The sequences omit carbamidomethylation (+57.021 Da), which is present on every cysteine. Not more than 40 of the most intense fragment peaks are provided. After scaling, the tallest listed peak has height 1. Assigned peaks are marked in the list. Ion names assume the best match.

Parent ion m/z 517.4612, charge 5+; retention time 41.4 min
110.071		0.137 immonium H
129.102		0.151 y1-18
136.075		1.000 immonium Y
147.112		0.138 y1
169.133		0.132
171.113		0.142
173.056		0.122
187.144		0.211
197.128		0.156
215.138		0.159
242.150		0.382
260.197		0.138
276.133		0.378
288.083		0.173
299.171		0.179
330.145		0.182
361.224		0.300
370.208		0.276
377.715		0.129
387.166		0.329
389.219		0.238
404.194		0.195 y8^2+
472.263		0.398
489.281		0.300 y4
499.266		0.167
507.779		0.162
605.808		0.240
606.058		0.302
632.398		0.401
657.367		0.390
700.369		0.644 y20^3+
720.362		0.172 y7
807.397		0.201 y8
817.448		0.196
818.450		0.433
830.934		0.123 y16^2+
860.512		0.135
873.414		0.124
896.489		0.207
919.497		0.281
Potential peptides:
1. YGYTHLSTGDLLRAEVSSGSERGK	90%
Formula: C110H175N33O39; Monoisotopic mass: 2582.2725 Da; Bonds covered: 6 of 23; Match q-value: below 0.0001; Source protein: Adenylate kinase isoenzyme 1 (Ak1, Q9R0Y5); Location: 32-55; Protein's organism: Mus musculus; Order not fixed by the main ion series: Y1-T4, H5-T8, G9-V16, S18-S20, E21-G23

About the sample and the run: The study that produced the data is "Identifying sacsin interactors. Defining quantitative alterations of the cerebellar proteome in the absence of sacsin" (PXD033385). The study's record names Homo sapiens and Mus musculus. Sample conditions: strain: C57BL/6; material: cerebellum; genotype: Sacs knockout; extract: whole tissue lysate (8 M urea); method: Orbitrap Exploris 480. The enzyme used for digestion was trypsin. MS/MS fragmentation: HCD.